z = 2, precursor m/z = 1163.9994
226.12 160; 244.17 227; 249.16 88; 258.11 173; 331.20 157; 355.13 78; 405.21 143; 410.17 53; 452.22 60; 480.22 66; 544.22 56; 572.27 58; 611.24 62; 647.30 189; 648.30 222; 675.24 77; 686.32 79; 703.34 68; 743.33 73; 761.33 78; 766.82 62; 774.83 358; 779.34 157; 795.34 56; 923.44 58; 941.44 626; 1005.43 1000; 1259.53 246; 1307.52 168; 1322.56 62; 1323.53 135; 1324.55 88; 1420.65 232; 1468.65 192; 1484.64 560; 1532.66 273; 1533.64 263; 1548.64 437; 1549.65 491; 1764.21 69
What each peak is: 244.17 is y2, 331.20 is y3, 647.30 is y6, 1005.43 is y10, 1323.53 is y14, 1548.64 is y16, 774.83 is y16++, 405.21 is b3, 648.30 is b6, 779.34 is b7, 1322.56 is b13, 1533.64 is b16, 941.44 is y10-CH4SO, 1259.53 is y14-CH4SO, 1484.64 is y16-CH4SO, 761.33 is b7-H2O, 249.16 is a2, 226.12 is internal PQ, 258.11 is internal QE, 544.22 is internal PQGGGM[Oxidation], 1549.65 is y16 isotope
Interpretation: LYQEGGMPQGGGM[Oxidation]PGGM[Oxidation]SNDSPK 90%
Calculated monoisotopic mass: 2325.9664 Da
Mass error: +7.7 ppm
Explained intensity: 76%
Backbone bonds with an ion: 9 of 22
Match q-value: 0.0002
Source protein: Heat shock cognate 70 kDa protein 1 (hspB, P36415)
Order not fixed by the main ion series: L1-Q3, E4-G6, P8-Q9, G10-M13, P14-G16, S18-D20, P22-K23

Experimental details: The biological source of the sample is Dictyostelium discoideum. The study identifies the PripA-TbcrA complex acting as a Rab GAP cascade during macropinosome maturation in Dictyostelium. Proteins bound to PripA-GFP were pulled down with anti-GFP beads, separated by SDS-PAGE, and each lane was cut into three slices for LC-MS/MS. Proteolysis: trypsin. The spectra come from Q Exactive, and fragmentation was by HCD.